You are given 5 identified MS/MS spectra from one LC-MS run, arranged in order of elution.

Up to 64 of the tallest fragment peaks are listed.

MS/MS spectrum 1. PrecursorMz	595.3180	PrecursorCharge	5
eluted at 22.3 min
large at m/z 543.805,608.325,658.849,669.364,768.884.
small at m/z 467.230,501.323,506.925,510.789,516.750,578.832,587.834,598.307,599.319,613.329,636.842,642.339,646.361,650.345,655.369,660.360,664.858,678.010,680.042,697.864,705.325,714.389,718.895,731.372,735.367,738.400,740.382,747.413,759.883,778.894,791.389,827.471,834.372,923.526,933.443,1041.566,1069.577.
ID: HTVSKLIGSPPGYVGYTEGGQLTEAVRR - 90%
Calculated monoisotopic mass: 2971.5516 Da | Share of listed intensity explained: 80% | Cleavages seen: 10 of 27
Annotated peaks: y4 501.323; y10^2 543.805; y11^2 608.325; y12^2 658.849; y13^2 740.382; y14^2 768.884; b9 923.526; b10^2 510.789; b12^2 587.834; b13^2 669.364; b14^2 718.895; b15^2 747.413; y6-17 714.389; y7-17 827.471; y10-17 1069.577; y11-18^2 599.319; y12-17^2 650.345; y13-18^2 731.372; y14-18^2 759.883; b12-18^2 578.832; b13-18^2 660.360; b15-18^2 738.400

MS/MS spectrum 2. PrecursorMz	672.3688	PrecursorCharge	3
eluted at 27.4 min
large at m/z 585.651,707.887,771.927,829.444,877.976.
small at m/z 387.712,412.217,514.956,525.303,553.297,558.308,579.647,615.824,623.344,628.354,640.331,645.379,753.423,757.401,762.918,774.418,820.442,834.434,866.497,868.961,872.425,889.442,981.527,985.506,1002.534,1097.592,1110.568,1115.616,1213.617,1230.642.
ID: FLPDKAIDLIDEAGSRVR - 99%
Calculated monoisotopic mass: 2014.0847 Da | Share of listed intensity explained: 94% | Cleavages seen: 11 of 17
Annotated peaks: y6 645.379; y7 774.418; y7^2 387.712; y8 889.442; y9 1002.534; y10 1115.616; y10^2 558.308; y11 1230.642; y11^2 615.824; y13^2 707.887; y14^2 771.927; y15^2 829.444; y15^3 553.297; y16^2 877.976; y16^3 585.651; y17^3 623.344; y6-17 628.354; y7-17 757.401; y8-17 872.425; y9-17 985.506; y10-18 1097.592; y11-17 1213.617; y14-18^2 762.918; y15-18^2 820.442; y16-18^2 868.961; internal PDKA 412.217; internal PDKAI 525.303; internal PDKAID 640.331

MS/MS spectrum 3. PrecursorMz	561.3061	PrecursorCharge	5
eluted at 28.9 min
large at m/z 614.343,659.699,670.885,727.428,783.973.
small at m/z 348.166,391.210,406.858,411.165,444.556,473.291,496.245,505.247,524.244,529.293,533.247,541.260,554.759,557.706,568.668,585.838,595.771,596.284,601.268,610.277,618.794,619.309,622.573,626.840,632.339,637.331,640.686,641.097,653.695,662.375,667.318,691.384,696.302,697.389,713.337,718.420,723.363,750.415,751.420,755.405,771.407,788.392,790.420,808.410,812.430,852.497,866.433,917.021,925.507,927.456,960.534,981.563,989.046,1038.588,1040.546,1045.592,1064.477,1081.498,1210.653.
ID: QLGHNYIGSEHLLLGLLREGEGVAAR - 99%
Calculated monoisotopic mass: 2801.4937 Da | Share of listed intensity explained: 82% | Cleavages seen: 13 of 25
Annotated peaks: y5 473.291; y8 788.392; y10^2 529.293; y11^2 585.838; y12^2 614.343; y13^2 670.885; y14^2 727.428; y15^2 783.973; y16^2 852.497; y16^3 568.668; y17^2 917.021; y18^2 960.534; y18^3 640.686; y19^2 989.046; y19^3 659.699; y20^2 1045.592; y20^3 697.389; b6 713.337; b11^2 618.794; y9-17 927.456; y10-17 1040.546; y12-17 1210.653; y13-17^2 662.375; y14-18^2 718.420; b5-17 533.247; b6-17 696.302; b6-18^2 348.166; b7-18 808.410; b10-18 1081.498; b10-18^2 541.260; b11-17^2 610.277; b13-17^2 723.363; precursor-18^5 557.706; internal GSEH 411.165

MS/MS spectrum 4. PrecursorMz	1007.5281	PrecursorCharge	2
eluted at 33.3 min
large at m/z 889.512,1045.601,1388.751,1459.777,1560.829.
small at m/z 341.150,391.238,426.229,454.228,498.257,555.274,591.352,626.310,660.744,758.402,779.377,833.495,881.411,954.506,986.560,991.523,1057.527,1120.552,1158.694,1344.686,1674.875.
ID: AGDPITADDLGVGGALTVLMK - 90%
Calculated monoisotopic mass: 2013.0452 Da | Share of listed intensity explained: 74% | Cleavages seen: 9 of 20
Annotated peaks: y3 391.238; y5 591.352; y9 889.512; y11 1045.601; y12 1158.694; y14 1388.751; y15 1459.777; y16 1560.829; b4 341.150; b5 454.228; b6 555.274; b7 626.310; internal PITAD 498.257

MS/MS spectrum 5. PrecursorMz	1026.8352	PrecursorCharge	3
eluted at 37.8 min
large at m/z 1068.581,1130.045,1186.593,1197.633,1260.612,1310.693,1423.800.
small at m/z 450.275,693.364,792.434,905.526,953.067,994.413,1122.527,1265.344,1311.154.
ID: ATNGDTFLGGEDFDNTLLEYLVNEFKR - 90%
Calculated monoisotopic mass: 3077.4618 Da | Share of listed intensity explained: 85% | Cleavages seen: 10 of 26
Annotated peaks: y3 450.275; y5 693.364; y6 792.434; y7 905.526; y8 1068.581; y9 1197.633; y10 1310.693; y11 1423.800; y19^2 1130.045; y20^2 1186.593

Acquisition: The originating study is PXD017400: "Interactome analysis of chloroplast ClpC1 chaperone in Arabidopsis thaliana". The material is from Arabidopsis thaliana. In vivo substrate trapping of the chloroplast chaperone CLPC1 in Arabidopsis thaliana. Rosette leaf extracts from plants expressing STREPII-tagged CLPC1 wild type or a Walker B trap mutant were affinity purified and analysed by gel-slice LC-MS/MS to find enriched interactors. Experimental condition: material: rosette leaf, StrepTactin affinity eluate. The protease here was trypsin. Mass spectrometer used: Q Exactive.